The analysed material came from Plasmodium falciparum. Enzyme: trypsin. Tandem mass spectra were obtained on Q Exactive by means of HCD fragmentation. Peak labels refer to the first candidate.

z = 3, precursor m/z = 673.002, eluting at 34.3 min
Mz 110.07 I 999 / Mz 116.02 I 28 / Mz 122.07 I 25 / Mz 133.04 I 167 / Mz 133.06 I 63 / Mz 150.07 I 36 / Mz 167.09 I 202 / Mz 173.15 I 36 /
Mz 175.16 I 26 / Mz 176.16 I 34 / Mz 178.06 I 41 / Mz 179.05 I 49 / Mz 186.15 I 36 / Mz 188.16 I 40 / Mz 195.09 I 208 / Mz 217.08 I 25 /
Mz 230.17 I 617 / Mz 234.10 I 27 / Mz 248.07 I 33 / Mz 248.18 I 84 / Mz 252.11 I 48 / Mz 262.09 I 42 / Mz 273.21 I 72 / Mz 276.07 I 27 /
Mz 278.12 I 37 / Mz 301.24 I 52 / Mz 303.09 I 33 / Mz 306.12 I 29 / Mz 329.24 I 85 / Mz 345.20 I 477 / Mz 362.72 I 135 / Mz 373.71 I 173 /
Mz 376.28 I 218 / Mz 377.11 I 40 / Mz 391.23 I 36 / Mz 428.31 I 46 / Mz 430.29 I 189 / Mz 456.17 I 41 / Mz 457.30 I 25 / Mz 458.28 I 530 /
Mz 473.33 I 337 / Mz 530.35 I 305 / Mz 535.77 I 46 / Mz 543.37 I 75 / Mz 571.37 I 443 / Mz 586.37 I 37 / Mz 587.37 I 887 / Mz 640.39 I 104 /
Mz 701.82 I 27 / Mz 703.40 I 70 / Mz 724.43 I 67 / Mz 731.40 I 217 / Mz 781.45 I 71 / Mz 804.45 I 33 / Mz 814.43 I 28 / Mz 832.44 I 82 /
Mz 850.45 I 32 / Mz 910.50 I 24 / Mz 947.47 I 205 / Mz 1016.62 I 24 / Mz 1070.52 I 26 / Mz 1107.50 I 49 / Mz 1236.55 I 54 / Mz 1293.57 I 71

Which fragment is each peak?
376.28: y1 +K[+229.1629]; 473.33: y2 +P; 530.35: y3 +G; 587.37: y4 +G; 724.43: y5 +H; 362.72: y5++; 781.45: y6 +G; 391.23: y6++; 910.50: y7 +E; 1070.52: y8 +C[+57.0215]; 535.77: y8++; 345.20: b1 +[+229.1629]-D; 458.28: b2 +I; 571.37: b3 +I; 731.40: b4 +C[+57.0215]; 832.44: b5 +T; 947.47: b6 +N[+0.9840]; 1107.50: b7 +C[+57.0215]; 1236.55: b8 +E; 1293.57: b9 +G; 814.43: b5-H2O; 430.29: a2; 543.37: a3; 703.40: a4; 804.45: a5; 167.09: int GH-CO; 195.09: int GH; 217.08: int TN[+0.9840]; 248.07: int N[+0.9840]C[+57.0215]-CO; 252.11: int GHG; 262.09: int C[+57.0215]T; 276.07: int N[+0.9840]C[+57.0215]; 377.11: int C[+57.0215]TN[+0.9840]; 110.07: immonium H; 133.04: immonium C(cam); 230.17: tag ion

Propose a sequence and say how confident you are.
1. [+229.1629]-DIIC[+57.0215]TN[+0.9840]C[+57.0215]EGHGGPK[+229.1629] | very high, 99%

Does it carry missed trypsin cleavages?
None present.

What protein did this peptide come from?
HSP40, subfamily A (PF3D7_1437900, Q8IL88), residues 146 to 159.

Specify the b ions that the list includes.
b1, b2, b3, b4, b5, b6, b7, b8 and b9.